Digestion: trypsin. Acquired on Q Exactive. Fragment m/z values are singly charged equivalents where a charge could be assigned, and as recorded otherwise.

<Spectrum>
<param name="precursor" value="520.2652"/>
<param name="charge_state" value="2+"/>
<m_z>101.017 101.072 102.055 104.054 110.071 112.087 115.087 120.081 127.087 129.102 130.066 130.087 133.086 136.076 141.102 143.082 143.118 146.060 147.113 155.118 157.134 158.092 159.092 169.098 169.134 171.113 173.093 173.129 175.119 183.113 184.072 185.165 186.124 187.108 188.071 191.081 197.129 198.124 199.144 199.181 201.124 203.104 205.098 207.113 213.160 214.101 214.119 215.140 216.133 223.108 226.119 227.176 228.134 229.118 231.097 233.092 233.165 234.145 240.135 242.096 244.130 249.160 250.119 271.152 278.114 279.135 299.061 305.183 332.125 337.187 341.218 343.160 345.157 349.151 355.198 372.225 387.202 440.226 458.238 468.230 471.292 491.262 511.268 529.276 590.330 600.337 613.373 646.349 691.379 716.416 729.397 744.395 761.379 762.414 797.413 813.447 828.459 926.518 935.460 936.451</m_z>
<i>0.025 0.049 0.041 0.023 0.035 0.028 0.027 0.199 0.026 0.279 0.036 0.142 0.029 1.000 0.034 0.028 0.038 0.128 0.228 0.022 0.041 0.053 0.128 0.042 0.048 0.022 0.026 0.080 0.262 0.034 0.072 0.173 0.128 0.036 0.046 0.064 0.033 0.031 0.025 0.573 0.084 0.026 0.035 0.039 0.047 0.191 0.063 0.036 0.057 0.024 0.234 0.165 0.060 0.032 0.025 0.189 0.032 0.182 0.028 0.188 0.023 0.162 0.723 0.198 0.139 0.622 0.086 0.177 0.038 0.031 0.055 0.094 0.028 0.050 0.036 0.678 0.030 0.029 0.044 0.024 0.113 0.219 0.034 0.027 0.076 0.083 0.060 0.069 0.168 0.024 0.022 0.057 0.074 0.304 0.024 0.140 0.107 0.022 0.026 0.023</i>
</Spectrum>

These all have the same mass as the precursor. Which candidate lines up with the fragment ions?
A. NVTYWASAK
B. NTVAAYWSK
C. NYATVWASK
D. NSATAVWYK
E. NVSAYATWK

C fits best. b and y ions matched in the spectrum: 3 for A, 2 for B, 9 for C, 1 for D and 2 for E.

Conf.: 0.99
Fragment assignments: 129.102: y1-H2O | 130.087: y1-NH3 | 136.076: immonium Y | 147.113: y1 | 159.092: immonium W | 216.133: y2-H2O | 234.145: y2 | 250.119: a2 | 278.114: b2 | 305.183: y3 | 332.125: b3-NH3 | 337.187: y6-H2O++ | 345.157: internal WAS | 349.151: b3 | 387.202: internal TVW | 458.238: internal ATVW | 491.262: y4 | 590.330: y5 | 691.379: y6 | 762.414: y7